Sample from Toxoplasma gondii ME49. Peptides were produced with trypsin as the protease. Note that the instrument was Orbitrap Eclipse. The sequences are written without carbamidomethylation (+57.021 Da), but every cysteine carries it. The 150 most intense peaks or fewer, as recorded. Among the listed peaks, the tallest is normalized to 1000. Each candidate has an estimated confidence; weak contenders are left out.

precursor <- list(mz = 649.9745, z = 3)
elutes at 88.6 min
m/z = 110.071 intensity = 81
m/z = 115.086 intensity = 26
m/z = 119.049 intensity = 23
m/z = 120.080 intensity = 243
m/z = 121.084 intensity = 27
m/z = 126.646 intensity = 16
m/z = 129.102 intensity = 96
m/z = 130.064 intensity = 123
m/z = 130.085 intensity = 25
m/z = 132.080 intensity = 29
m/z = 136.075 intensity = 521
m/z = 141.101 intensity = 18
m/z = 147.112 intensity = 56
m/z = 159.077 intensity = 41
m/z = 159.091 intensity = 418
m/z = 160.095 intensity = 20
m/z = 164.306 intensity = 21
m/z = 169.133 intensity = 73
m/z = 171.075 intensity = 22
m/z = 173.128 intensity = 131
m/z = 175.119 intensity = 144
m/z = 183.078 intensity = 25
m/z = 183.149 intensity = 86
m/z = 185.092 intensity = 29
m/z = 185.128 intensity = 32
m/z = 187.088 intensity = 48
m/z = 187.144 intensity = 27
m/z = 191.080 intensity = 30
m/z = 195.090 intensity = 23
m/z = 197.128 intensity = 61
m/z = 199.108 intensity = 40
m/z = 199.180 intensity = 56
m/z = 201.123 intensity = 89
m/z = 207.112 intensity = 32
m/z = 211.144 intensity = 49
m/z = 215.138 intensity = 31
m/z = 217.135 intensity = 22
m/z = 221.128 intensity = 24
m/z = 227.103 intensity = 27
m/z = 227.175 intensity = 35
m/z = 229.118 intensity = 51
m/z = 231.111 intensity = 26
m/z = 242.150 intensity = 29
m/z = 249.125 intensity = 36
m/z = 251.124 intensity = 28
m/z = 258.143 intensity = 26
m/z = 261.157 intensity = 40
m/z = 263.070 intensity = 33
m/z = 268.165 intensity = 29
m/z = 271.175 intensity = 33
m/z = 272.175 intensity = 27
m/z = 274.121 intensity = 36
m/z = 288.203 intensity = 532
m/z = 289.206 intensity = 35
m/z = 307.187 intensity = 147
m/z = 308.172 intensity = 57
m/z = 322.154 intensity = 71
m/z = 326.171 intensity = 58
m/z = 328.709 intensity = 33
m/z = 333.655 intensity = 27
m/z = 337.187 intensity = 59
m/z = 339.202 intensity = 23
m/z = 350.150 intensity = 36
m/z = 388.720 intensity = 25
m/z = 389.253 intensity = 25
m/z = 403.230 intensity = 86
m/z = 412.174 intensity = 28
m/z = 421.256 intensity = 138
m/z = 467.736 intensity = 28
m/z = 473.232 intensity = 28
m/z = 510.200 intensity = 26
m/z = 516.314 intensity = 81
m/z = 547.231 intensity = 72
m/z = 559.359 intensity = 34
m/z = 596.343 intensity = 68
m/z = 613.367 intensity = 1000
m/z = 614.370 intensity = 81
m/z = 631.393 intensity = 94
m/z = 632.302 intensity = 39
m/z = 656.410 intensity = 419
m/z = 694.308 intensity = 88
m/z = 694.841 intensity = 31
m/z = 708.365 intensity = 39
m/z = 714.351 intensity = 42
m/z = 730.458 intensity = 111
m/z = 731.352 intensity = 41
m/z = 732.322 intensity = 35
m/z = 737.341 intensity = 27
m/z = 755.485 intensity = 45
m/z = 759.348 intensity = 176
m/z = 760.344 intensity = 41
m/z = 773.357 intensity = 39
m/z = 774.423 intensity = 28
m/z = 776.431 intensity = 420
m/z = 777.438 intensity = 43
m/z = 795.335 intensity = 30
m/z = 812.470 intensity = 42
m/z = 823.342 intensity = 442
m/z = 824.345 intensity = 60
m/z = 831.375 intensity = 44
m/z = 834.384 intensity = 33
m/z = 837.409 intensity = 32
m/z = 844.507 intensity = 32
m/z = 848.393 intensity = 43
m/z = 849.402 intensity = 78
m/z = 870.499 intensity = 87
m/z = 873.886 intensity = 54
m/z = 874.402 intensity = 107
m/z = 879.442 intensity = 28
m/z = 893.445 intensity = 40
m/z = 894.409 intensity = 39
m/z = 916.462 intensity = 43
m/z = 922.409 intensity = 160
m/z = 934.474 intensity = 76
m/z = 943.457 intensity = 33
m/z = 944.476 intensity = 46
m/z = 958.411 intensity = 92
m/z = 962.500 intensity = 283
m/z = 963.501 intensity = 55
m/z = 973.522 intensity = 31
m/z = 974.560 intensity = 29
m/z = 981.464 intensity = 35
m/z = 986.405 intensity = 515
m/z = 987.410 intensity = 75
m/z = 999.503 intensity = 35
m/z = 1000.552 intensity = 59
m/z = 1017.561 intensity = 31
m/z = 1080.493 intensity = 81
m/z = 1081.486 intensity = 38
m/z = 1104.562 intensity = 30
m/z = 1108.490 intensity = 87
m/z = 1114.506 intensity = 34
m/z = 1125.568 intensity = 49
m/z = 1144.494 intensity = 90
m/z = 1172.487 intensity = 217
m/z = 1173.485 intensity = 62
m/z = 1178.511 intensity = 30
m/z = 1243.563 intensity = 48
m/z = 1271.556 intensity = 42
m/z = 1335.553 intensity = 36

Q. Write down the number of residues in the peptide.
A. Residues: 14.

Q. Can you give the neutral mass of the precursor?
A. (m/z − 1.00728) × 3 = 1946.902 Da.

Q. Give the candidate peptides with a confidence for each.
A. M[Oxidation]RNEFEYWYPLDLR (99%)

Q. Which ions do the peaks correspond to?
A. y5 at 613.367; y2 at 288.203; imm Y at 136.075; b7 at 986.405; b6 at 823.342; y6 at 776.431; imm W at 159.091; y7 at 962.500; imm F at 120.080; b8 at 1172.487; b6-CH4SO at 759.348; b7-CH4SO at 922.409; y5^2+ at 307.187; y1 at 175.119; a7 at 958.411; a8 at 1144.494; int LD-CO at 201.123; b5 at 694.308; b8-CH4SO at 1108.490; int PL-CO at 183.149; y3 at 403.230; y5 isotope at 614.370; y4 at 516.314; b7 isotope at 987.410; b4 at 547.231; int YW-CO at 322.154; y5-NH3 at 596.343; b8 isotope at 1173.485; b6 isotope at 824.345; int PLD at 326.171; y7 isotope at 963.501; int LD at 229.118; y8 at 1125.568; int PL at 211.144; y6 isotope at 777.438; b9-CH4SO at 1271.556; b11^2+ at 773.357; b4^2+ at 274.121; int YW at 350.150; b9 at 1335.553; y2 isotope at 289.206; y2-NH3 at 271.175; b6^2+ at 412.174; imm F isotope at 121.084; y6^2+ at 388.720; imm W isotope at 160.095

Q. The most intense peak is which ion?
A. m/z 613.367 = y5; the last 5 residues (PLDLR), charge 1+.

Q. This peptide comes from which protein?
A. leucine--tRNA ligase (TGME49_292080, S8GI40), residues 832 to 845.